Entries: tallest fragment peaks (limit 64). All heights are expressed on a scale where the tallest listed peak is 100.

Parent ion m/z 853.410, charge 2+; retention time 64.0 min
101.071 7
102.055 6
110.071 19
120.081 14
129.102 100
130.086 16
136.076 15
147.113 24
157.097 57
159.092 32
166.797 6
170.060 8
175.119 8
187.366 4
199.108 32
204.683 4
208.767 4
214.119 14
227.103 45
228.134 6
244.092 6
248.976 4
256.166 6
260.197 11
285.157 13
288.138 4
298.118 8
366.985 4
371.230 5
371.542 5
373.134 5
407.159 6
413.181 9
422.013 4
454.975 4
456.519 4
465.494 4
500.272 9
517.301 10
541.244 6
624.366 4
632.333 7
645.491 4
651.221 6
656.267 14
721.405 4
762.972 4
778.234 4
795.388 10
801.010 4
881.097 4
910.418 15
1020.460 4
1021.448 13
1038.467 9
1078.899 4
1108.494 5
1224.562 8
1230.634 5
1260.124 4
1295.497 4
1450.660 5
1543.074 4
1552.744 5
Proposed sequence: (+43.01)-IVPEWQDYDQEIK, 0.99
Monoisotopic mass: 1704.7995 Da
Bond coverage: 10 of 12
Protein match: UDP-glucose:glycoprotein glucosyltransferase 1 (UGGT1, Q9NYU2)
Protein's organism: Homo sapiens
Measured neutral mass: 1704.805 Da
Order not shown by the fragments: P3-E4, Q10-E11
Explained peaks: y1 +K at 147.113; y2 +I at 260.197; y4 +QE at 517.301; y5 +D at 632.333; y6 +Y at 795.388; y7 +D at 910.418; y8 +Q at 1038.467; y9 +W at 1224.562; y11 +PE at 1450.660; b1 +(+43.01)-I at 157.097; b2 +V at 256.166; y1-NH3 at 130.086; y3-H2O at 371.230; y4-NH3 at 500.272; y8-H2O at 1020.460; y8-NH3 at 1021.448; a1 at 129.102; internal PE-CO at 199.108; internal PE at 227.103; internal QD at 244.092; internal DQE at 373.134; internal QDY at 407.159; internal PEW at 413.181; internal PEWQ at 541.244; internal PEWQD at 656.267; imm. Q at 101.071; imm. E at 102.055; imm. Y at 136.076; imm. W at 159.092

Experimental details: Biological source: Homo sapiens. Conditions of this sample: clinical group: histologically normal; time: adult; material: monocytes; extract: basic reversed-phase peptide fractionation; method: basic reversed-phase fractionation, LTQ Orbitrap Velos; fraction: 14. Proteins were subjected to digestion with trypsin. Ion dissociation was performed by HCD.